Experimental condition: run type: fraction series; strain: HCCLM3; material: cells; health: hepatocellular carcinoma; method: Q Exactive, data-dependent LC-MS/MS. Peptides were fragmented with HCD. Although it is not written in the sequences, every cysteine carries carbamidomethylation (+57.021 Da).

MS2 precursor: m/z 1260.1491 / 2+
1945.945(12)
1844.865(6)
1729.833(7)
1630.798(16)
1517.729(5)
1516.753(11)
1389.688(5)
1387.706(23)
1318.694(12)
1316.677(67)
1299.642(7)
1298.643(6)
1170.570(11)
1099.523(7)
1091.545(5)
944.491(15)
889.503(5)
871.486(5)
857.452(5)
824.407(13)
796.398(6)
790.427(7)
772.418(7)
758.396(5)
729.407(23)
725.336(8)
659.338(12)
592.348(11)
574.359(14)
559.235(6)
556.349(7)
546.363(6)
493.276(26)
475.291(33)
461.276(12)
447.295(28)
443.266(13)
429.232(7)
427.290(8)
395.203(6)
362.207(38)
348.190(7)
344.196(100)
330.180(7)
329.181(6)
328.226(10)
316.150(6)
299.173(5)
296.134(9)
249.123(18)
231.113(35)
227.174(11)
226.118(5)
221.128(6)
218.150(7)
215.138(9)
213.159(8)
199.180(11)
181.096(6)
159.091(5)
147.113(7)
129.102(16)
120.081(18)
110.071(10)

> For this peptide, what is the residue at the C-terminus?
K, lysine.

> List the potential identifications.
FTLIVTDVNEAPQFSQHVFQAK [confident, 99%]

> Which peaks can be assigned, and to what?
y(1) 147.11; y(2) 218.15; y(4) 493.28; y(5) 592.35; y(6) 729.41; y(7) 857.45; y(8) 944.49; y(11) 1316.68; y(12) 1387.71; y(13) 1516.75; y(14) 1630.80; y(17) 1945.95; b(2) 249.12; b(3) 362.21; b(4) 475.29; b(5) 574.36; b(7) 790.43; b(8) 889.50; y(1)-H2O 129.10; y(3)-NH3 329.18; y(11)-NH3 1299.64; b(2)-H2O 231.11; b(3)-H2O 344.20; b(5)-H2O 556.35; b(7)-H2O 772.42; b(8)-H2O 871.49; a(2) 221.13; a(4) 447.30; a(5) 546.36; internal-LI-CO 199.18; internal-IV 213.16; internal-TL 215.14; internal-PQ 226.12; internal-LI 227.17; internal-VTD 316.15; internal-TLIV 427.29; internal-IVTD 429.23; internal-PQFSQH 725.34; imm. H 110.07; imm. F 120.08

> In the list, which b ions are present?
b2, b3, b4, b5, b7 and b8.

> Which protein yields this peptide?
Cadherin-17 (CDH17, Q12864), residues 553 to 574.

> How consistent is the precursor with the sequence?
By calculation the m/z is 1260.1501, which means an error of -0.8 ppm.